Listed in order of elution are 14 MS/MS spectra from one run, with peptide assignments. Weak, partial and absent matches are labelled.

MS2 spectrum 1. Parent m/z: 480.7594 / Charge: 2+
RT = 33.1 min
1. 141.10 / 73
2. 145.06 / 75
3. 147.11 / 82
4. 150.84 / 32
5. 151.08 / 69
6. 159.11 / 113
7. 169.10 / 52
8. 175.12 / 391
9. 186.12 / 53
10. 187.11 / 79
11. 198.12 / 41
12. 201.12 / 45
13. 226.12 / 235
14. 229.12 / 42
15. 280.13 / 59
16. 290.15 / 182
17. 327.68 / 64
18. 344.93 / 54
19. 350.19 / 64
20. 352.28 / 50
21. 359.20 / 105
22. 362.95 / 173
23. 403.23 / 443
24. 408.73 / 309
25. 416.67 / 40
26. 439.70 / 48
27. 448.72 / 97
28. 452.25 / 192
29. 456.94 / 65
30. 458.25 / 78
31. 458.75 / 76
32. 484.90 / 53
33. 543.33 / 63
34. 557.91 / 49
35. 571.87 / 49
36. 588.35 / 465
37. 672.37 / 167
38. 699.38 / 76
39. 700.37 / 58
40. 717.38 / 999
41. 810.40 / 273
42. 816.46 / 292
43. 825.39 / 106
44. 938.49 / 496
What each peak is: 175.12 = y1, 290.15 = y2, 403.23 = y3, 588.35 = y4, 717.38 = y5, 359.20 = y5²⁺, 816.46 = y6, 408.73 = y6²⁺, 452.25 = y7²⁺, 145.06 = b2, 699.38 = y5-H2O, 700.37 = y5-NH3, 350.19 = y5-H2O²⁺, 226.12 = b3-H2O, 327.68 = b6-NH3²⁺, 159.11 = int. SV-CO, 169.10 = int. SV-H2O, 187.11 = int. SV, 201.12 = int. VE-CO, 229.12 = int. VE
Call: GSVEK(+57.02)IDR (0.75)

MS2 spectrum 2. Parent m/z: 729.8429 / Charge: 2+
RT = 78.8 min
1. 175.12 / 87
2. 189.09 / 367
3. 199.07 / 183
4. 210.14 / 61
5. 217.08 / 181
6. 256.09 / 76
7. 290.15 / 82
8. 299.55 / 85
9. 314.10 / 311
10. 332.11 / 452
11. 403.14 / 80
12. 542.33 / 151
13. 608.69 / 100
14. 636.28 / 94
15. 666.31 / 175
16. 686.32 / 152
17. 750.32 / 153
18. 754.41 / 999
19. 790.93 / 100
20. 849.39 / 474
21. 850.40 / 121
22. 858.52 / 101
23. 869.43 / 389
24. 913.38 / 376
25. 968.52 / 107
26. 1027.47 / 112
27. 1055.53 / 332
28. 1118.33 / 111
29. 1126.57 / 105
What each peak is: 542.33 = y6, 754.41 = y8, 869.43 = y9, 968.52 = y10, 1055.53 = y11, 1126.57 = y12, 217.08 = b2, 332.11 = b3, 403.14 = b4, 199.07 = b2-H2O, 314.10 = b3-H2O, 189.09 = a2
Call: DTDASVDPDGAGPLK as its M+1 isotope (0.99)

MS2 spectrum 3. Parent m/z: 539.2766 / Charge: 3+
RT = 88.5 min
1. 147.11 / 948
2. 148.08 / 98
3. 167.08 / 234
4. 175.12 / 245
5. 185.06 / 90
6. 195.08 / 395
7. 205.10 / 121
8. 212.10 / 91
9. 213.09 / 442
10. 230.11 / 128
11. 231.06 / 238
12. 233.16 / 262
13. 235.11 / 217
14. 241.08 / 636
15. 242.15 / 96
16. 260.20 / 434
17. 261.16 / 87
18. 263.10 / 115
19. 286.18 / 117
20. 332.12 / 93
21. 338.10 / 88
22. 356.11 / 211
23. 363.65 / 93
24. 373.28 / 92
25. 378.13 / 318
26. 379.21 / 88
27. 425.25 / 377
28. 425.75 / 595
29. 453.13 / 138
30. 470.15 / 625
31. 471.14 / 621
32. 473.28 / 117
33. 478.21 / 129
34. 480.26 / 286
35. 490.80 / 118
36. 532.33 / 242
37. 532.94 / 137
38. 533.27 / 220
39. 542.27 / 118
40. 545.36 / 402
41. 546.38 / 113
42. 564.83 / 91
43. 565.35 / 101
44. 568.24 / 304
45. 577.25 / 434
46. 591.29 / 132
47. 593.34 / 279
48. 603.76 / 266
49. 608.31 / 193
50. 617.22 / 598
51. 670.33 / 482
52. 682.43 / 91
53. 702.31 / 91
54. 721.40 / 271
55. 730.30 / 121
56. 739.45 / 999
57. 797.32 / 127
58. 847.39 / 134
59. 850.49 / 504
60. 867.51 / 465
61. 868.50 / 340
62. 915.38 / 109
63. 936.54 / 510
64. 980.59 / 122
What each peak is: 147.11 = y1, 260.20 = y2, 373.28 = y3, 545.36 = y5, 682.43 = y6, 739.45 = y7, 867.51 = y8, 980.59 = y9, 490.80 = y9²⁺, 850.49 = y8-NH3, 425.25 = y8-H2O²⁺, 425.75 = y8-NH3²⁺, 241.08 = b2-NH3, 356.11 = b3-NH3, 470.15 = b4-H2O, 471.14 = b4-NH3, 617.22 = b5-H2O, 730.30 = b6-H2O, 915.38 = b8-H2O, 577.25 = b10-H2O²⁺, 230.11 = a2, 532.94 = parent-H2O³⁺, 533.27 = parent-NH3³⁺, 231.06 = int. DD, 233.16 = int. FI-CO, 235.11 = int. DF-CO, 242.15 = int. IQ, 261.16 = int. FI, 263.10 = int. DF, 286.18 = int. TAL, 378.13 = int. DDF
Call: QEDDFIQGHTALLK as its M+1 isotope (0.99)

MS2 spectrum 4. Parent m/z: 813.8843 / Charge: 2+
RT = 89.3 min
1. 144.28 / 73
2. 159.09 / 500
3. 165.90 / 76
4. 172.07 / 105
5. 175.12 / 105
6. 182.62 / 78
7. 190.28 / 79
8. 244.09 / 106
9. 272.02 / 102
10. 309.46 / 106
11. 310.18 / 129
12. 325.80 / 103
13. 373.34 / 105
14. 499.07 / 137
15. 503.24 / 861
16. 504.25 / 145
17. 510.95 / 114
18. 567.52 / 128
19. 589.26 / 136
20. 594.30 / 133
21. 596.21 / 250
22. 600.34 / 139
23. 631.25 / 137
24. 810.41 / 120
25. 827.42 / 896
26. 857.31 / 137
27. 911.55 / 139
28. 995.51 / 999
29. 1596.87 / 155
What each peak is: 503.24 = y5, 827.42 = y8, 995.51 = y10, 172.07 = b2, 159.09 = imm(W)
Call: GNWDGTPAPNLPGDSK as its M+1 isotope (0.90)

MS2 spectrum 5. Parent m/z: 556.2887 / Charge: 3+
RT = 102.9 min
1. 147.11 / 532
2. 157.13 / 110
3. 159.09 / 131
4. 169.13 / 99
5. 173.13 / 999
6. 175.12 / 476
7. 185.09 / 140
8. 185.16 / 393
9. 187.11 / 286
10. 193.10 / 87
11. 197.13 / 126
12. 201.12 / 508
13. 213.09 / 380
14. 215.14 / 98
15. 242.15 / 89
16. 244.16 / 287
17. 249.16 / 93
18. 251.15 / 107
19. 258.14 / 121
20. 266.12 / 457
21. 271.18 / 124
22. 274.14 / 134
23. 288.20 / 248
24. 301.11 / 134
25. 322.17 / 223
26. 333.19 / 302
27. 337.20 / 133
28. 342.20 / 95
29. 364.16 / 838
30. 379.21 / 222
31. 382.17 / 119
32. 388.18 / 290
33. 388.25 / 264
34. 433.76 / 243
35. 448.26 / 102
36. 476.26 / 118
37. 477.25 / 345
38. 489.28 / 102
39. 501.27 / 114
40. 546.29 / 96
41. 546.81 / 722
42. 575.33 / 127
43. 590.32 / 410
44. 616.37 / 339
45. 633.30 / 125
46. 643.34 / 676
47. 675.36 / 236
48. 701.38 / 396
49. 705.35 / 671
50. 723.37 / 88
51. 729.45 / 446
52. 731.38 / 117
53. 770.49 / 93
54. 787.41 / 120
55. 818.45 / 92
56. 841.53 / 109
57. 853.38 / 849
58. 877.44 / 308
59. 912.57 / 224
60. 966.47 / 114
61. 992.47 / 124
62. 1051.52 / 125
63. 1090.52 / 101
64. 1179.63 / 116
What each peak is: 175.12 = y1, 288.20 = y2, 546.29 = y4, 643.34 = y5, 322.17 = y5²⁺, 877.44 = y7, 992.47 = y8, 266.12 = b3, 379.21 = b4, 476.26 = b5, 575.33 = b6, 787.41 = b8, 271.18 = y2-NH3
Call: GHALPVPDFSPEEIR as its M+3 isotope (0.99)

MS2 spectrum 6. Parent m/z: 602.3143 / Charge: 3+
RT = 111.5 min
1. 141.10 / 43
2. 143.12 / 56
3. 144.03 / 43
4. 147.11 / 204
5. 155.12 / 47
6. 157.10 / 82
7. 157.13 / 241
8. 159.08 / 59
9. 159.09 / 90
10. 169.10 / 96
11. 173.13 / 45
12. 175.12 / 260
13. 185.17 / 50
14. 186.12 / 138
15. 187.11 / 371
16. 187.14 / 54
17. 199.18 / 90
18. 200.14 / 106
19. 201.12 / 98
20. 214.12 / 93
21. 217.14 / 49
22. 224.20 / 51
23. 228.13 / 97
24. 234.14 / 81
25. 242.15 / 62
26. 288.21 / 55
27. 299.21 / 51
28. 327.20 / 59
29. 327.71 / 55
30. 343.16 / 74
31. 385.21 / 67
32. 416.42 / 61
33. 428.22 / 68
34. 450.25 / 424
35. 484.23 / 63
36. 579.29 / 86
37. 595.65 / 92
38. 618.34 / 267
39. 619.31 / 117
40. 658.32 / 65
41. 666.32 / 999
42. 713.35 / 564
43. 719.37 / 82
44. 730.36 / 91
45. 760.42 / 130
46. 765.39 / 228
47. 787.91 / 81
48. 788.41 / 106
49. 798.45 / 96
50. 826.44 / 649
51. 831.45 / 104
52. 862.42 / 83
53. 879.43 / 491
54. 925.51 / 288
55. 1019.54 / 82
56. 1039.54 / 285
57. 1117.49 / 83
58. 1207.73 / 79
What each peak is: 175.12 = y1, 450.25 = y4, 579.29 = y5, 666.32 = y6, 765.39 = y7, 879.43 = y8, 428.22 = b4, 713.35 = b7, 826.44 = b8, 925.51 = b9, 1039.54 = b10, 862.42 = y8-NH3, 187.11 = a2, 157.10 = int. VG, 186.12 = int. VN-CO, 214.12 = int. VN, 327.20 = int. LVN
Call: DVGRVGELVNVSEGFAR as its M+1 isotope (0.90)

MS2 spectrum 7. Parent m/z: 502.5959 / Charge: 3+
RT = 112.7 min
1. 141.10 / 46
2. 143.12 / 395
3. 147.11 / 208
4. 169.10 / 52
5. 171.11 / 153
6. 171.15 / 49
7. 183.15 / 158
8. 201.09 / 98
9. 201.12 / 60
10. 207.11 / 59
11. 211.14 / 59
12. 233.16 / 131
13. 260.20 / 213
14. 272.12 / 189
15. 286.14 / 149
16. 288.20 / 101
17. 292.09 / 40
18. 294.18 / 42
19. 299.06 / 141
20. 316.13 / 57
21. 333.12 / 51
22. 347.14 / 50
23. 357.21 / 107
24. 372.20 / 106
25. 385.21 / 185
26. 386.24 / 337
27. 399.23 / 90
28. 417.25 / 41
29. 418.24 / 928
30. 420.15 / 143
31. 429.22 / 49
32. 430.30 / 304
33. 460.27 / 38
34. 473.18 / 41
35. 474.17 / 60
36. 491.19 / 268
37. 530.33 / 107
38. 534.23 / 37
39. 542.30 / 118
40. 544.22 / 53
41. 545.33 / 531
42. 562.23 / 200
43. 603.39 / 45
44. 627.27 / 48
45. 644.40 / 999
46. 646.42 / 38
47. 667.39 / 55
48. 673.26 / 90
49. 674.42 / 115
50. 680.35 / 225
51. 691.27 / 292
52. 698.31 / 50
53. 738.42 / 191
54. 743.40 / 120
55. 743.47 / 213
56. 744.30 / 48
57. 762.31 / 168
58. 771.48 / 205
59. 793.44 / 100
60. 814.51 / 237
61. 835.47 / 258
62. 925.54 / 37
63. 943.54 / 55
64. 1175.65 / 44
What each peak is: 147.11 = y1, 260.20 = y2, 430.30 = y4, 545.33 = y5, 644.40 = y6, 743.47 = y7, 814.51 = y8, 943.54 = y9, 292.09 = b3, 420.15 = b4, 491.19 = b5, 562.23 = b6, 691.27 = b7, 762.31 = b8, 925.54 = y9-H2O, 473.18 = b5-H2O, 474.17 = b5-NH3, 544.22 = b6-H2O, 673.26 = b7-H2O, 698.31 = b8-CH4SO, 744.30 = b8-H2O, 534.23 = a6, 143.12 = int. AV-CO, 171.11 = int. AV, 201.09 = int. AE, 272.12 = int. AAE, 286.14 = int. DGL, 333.12 = int. GM(+15.99)Q, 347.14 = int. M(+15.99)QA, 385.21 = int. AVVD, 399.23 = int. EAVV
Call: SGM(+15.99)QAAEAVVDGLIK as its M+1 isotope (0.99)

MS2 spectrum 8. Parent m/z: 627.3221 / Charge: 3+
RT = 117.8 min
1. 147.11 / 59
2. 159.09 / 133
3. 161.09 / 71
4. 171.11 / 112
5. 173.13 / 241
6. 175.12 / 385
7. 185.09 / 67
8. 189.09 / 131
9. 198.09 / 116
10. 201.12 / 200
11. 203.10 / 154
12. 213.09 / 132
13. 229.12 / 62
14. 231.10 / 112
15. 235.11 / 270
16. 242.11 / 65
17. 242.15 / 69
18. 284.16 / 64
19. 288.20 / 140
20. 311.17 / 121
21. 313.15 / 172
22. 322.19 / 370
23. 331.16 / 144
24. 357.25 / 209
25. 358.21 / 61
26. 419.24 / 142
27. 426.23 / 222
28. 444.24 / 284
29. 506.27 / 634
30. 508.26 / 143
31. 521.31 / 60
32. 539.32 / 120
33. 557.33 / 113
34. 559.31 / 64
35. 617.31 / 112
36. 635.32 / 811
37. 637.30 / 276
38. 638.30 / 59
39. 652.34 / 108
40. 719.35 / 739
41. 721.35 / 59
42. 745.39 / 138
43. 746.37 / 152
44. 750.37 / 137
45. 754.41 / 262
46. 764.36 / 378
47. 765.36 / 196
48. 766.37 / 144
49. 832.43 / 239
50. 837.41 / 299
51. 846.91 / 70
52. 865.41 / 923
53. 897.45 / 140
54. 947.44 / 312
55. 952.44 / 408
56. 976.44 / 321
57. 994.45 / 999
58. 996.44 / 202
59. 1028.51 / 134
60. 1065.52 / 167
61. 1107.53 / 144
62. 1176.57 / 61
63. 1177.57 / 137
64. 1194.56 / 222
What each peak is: 175.12 = y1, 288.20 = y2, 419.24 = y3, 506.27 = y4, 635.32 = y5, 764.36 = y6, 865.41 = y7, 994.45 = y8, 1107.53 = y9, 1194.56 = y10, 171.11 = b2, 444.24 = b5, 557.33 = b6, 617.31 = y5-H2O, 976.44 = y8-H2O, 1176.57 = y10-H2O, 426.23 = b5-H2O, 539.32 = b6-H2O, 754.41 = b8-H2O, 173.13 = int. SI-CO, 185.09 = int. TT-H2O, 201.12 = int. SI, 203.10 = int. TT, 213.09 = int. ET-H2O, 231.10 = int. ET, 242.15 = int. IQ, 331.16 = int. GTTA, 1177.57 = y10-H2O+i
Call: IGTTAIQSIETEESMIR as its M+1 isotope (0.99)

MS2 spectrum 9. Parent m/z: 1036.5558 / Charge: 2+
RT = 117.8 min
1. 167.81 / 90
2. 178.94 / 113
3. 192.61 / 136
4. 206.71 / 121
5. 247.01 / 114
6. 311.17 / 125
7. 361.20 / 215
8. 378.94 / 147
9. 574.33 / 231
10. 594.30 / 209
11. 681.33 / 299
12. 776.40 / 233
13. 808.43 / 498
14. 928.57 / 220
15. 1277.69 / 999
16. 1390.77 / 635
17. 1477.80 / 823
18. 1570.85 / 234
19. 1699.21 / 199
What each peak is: 574.33 = y6, 928.57 = y10, 1277.69 = y13, 1390.77 = y14, 1477.80 = y15, 594.30 = b7, 681.33 = b8, 311.17 = b4-H2O, 776.40 = b9-H2O
Call: ASVAAGHSIGEYAALVAAGVTR as its M+1 isotope (0.60)

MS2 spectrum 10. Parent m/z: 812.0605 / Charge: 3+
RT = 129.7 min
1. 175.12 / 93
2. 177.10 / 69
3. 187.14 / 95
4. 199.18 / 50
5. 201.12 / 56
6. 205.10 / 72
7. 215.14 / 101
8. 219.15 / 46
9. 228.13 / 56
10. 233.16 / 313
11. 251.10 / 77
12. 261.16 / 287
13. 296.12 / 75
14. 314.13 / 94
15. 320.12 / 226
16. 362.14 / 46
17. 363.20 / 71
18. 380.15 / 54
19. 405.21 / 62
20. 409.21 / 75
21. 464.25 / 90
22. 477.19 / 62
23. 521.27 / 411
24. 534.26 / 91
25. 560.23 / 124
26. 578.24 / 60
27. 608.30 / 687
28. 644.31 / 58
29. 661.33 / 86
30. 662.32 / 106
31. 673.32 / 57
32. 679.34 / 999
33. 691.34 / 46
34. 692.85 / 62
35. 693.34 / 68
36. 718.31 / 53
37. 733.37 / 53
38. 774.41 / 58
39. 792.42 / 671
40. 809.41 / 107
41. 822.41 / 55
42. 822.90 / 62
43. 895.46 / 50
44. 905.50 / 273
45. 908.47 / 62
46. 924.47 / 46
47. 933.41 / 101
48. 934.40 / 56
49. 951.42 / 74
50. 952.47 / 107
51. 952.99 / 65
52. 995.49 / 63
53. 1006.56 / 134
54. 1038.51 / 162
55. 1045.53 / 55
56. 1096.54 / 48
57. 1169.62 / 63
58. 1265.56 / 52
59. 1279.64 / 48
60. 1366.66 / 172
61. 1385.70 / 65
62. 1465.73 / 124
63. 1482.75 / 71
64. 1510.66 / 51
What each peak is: 175.12 = y1, 363.20 = y3, 464.25 = y4, 521.27 = y5, 608.30 = y6, 679.34 = y7, 792.42 = y8, 905.50 = y9, 1006.56 = y10, 1169.62 = y11, 1385.70 = y13, 693.34 = y13²⁺, 1482.75 = y14, 205.10 = b2, 320.12 = b3, 534.26 = b5, 662.32 = b6, 951.42 = b9, 661.33 = y7-H2O, 774.41 = y8-H2O, 1465.73 = y14-NH3, 733.37 = y14-NH3²⁺, 644.31 = b6-H2O, 933.41 = b9-H2O, 934.40 = b9-NH3, 1510.66 = b14-H2O, 177.10 = a2, 187.14 = int. LT-CO, 215.14 = int. LT, 296.12 = int. PSE-H2O, 314.13 = int. PSE, 362.14 = int. SEY-H2O, 380.15 = int. SEY, 578.24 = int. PSEYT
Call: GFDLTQMSAPSEYTLIASGTSTR as its M+1 isotope (0.99)

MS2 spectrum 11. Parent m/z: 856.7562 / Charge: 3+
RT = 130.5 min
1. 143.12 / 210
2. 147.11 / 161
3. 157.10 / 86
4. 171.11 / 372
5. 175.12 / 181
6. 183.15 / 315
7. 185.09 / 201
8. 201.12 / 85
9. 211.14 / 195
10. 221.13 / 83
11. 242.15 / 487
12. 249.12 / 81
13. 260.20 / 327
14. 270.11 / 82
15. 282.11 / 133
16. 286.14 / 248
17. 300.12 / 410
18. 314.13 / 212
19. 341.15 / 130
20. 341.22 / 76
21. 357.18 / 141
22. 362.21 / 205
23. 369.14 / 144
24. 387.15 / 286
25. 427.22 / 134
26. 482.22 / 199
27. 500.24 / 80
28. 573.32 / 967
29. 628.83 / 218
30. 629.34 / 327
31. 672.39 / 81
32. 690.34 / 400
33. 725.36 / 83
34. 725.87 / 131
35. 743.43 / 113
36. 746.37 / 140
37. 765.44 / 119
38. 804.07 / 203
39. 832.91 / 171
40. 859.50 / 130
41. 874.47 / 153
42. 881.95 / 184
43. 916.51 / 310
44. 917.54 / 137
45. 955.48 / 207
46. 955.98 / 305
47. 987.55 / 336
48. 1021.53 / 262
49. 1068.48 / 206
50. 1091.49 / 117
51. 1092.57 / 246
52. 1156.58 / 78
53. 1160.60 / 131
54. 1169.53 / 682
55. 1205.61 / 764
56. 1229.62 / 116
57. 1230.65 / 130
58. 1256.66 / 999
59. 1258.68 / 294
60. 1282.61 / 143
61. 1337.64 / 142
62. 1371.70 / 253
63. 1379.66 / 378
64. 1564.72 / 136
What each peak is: 147.11 = y1, 260.20 = y2, 573.32 = y5, 672.39 = y6, 743.43 = y7, 874.47 = y8, 1021.53 = y9, 1092.57 = y10, 1229.62 = y11, 725.36 = y13²⁺, 1564.72 = y14, 881.95 = y16²⁺, 955.48 = y17²⁺, 1156.58 = y21²⁺, 282.11 = int. PSD-H2O, 300.12 = int. PSD, 314.13 = int. PTD, 387.15 = int. PSDS, 427.22 = int. PTDL, 500.24 = int. PSDSL, 725.87 = y13²⁺+i, 955.98 = y17²⁺+i
Call: SAPSDSLFVVDGYHAFMAVPTDLK as its M+1 isotope (0.99)

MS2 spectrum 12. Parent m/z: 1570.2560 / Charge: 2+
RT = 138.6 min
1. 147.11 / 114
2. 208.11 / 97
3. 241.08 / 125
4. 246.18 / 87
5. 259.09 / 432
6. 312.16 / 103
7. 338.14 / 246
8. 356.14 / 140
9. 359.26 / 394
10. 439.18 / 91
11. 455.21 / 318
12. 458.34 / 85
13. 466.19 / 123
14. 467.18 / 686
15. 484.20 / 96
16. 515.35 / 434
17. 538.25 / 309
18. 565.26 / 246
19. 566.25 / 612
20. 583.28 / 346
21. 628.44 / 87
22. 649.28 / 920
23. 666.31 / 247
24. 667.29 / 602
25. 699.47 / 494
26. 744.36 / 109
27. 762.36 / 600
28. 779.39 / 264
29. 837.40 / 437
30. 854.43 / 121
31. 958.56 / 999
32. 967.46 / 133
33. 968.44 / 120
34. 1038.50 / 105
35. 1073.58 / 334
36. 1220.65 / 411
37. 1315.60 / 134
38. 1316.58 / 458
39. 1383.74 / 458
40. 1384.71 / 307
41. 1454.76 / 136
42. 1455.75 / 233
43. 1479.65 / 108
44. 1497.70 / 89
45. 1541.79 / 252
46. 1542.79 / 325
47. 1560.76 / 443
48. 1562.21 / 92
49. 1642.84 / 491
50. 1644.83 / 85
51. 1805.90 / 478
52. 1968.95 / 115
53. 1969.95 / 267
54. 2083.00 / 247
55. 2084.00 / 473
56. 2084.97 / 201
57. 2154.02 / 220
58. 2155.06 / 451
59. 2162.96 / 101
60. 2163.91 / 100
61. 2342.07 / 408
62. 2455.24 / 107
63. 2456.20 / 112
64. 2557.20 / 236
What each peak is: 147.11 = y1, 246.18 = y2, 359.26 = y3, 458.34 = y4, 515.35 = y5, 628.44 = y6, 699.47 = y7, 958.56 = y10, 1073.58 = y11, 1220.65 = y12, 1383.74 = y13, 1454.76 = y14, 1541.79 = y15, 1642.84 = y16, 1805.90 = y17, 1968.95 = y18, 2083.00 = y19, 2154.02 = y20, 2342.07 = y22, 484.20 = b4, 583.28 = b5, 854.43 = b8, 208.11 = b2-H2O, 338.14 = b3-NH3, 466.19 = b4-H2O, 467.18 = b4-NH3, 565.26 = b5-H2O, 566.25 = b5-NH3, 666.31 = b6-H2O, 667.29 = b6-NH3, 779.39 = b7-H2O, 837.40 = b8-NH3, 967.46 = b9-H2O, 968.44 = b9-NH3, 1038.50 = b10-H2O, 1315.60 = b12-H2O, 1316.58 = b12-NH3, 1479.65 = b13-NH3, 2162.96 = b19-H2O, 2163.91 = b19-NH3, 1560.76 = parent-H2O²⁺, 241.08 = int. EE-H2O, 259.09 = int. EE, 356.14 = int. PEE, 455.21 = int. PEEV, 1455.75 = y14+i, 1542.79 = y15+i, 1969.95 = y18+i, 2084.00 = y19+i
Call: QPEEVTLGMANYYTSAYFDGSDALGVLVK as its M+1 isotope (0.99)

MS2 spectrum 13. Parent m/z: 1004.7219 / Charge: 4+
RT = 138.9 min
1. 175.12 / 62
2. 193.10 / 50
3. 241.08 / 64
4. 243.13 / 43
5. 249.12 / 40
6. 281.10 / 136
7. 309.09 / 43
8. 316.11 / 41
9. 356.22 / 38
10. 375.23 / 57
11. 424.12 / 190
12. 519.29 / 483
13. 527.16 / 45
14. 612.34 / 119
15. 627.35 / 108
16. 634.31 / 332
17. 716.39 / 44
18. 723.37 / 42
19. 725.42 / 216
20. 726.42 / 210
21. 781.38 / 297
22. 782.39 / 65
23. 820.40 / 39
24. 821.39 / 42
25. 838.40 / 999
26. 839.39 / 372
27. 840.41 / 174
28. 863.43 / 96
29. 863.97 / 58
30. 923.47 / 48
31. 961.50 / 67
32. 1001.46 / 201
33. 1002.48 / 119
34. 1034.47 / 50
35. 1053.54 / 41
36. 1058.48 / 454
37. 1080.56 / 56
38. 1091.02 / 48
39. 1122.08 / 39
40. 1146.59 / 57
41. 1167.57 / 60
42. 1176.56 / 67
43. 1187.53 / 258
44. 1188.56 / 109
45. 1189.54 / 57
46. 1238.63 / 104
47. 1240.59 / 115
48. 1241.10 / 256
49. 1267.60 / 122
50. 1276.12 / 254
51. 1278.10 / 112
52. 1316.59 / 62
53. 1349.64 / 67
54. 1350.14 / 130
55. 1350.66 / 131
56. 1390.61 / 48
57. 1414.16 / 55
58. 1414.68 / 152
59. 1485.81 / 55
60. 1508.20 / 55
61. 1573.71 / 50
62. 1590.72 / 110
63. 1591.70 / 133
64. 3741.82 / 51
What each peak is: 175.12 = y1, 375.23 = y3, 519.29 = y5, 634.31 = y6, 781.38 = y7, 838.40 = y8, 1001.46 = y9, 1058.48 = y10, 1187.53 = y11, 1316.59 = y12, 1390.61 = b11, 1590.72 = b13, 1240.59 = b21²⁺, 1276.12 = b22²⁺, 1349.64 = b23²⁺, 1414.16 = b24²⁺, 820.40 = y8-H2O, 821.39 = y8-NH3, 1573.71 = b13-NH3, 1167.57 = b20-NH3²⁺, 1267.60 = b22-NH3²⁺, 316.11 = int. EEG, 1241.10 = b21²⁺+i, 1350.14 = b23²⁺+i
Call: FC(+57.02)DMLGTWQ(+0.98)HLTVPLHQLTAEAFEEGYGFDGSSIR as its M+2 isotope (0.70); FC(+57.02)DMLGTWQHLTVPLHQ(+0.98)LTAEAFEEGYGFDGSSIR as its M+2 isotope (0.20)

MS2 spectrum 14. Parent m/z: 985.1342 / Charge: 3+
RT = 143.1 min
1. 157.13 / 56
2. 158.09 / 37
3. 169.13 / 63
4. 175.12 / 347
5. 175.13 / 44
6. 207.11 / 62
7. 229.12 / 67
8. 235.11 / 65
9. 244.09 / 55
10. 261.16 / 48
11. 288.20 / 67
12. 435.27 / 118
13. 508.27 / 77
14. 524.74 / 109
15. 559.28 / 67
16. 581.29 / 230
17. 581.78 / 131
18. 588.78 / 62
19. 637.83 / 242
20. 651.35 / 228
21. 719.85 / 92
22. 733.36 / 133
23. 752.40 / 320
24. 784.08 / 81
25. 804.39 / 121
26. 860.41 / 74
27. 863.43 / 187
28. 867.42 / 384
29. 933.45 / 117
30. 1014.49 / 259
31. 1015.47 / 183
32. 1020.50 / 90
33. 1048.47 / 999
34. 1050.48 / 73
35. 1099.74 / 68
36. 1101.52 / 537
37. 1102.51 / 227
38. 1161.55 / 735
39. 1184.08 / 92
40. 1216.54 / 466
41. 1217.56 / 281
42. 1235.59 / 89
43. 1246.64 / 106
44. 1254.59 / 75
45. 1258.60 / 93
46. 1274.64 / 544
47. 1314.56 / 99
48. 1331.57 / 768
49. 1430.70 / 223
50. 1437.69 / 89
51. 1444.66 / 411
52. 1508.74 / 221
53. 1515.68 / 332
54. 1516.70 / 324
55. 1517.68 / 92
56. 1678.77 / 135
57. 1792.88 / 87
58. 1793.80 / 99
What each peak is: 175.12 = y1, 288.20 = y2, 435.27 = y3, 651.35 = y5, 752.40 = y6, 867.42 = y7, 1014.49 = y8, 1101.52 = y9, 1216.54 = y10, 1331.57 = y11, 1444.66 = y12, 1515.68 = y13, 1678.77 = y14, 733.36 = b6, 804.39 = b7, 933.45 = b8, 1048.47 = b9, 524.74 = b9²⁺, 1161.55 = b10, 581.29 = b10²⁺, 1274.64 = b11, 637.83 = b11²⁺, 1437.69 = b12, 1508.74 = b13, 158.09 = y1-NH3, 1314.56 = y11-NH3, 860.41 = b15-NH3²⁺, 1246.64 = a11, 207.11 = int. YA-CO, 229.12 = int. DI, 235.11 = int. YA
Call: DRYNIAAEDILYAIDDSFDTSEFIR as its M+1 isotope (0.99)

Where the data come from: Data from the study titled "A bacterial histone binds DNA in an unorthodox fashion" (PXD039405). The sample: organism: Bdellovibrio bacteriovorus; material: cells; extract: whole cell extract; method: Q Exactive, HCD, 120 min gradient. The proteins were cleaved with trypsin. The fragments were produced by HCD.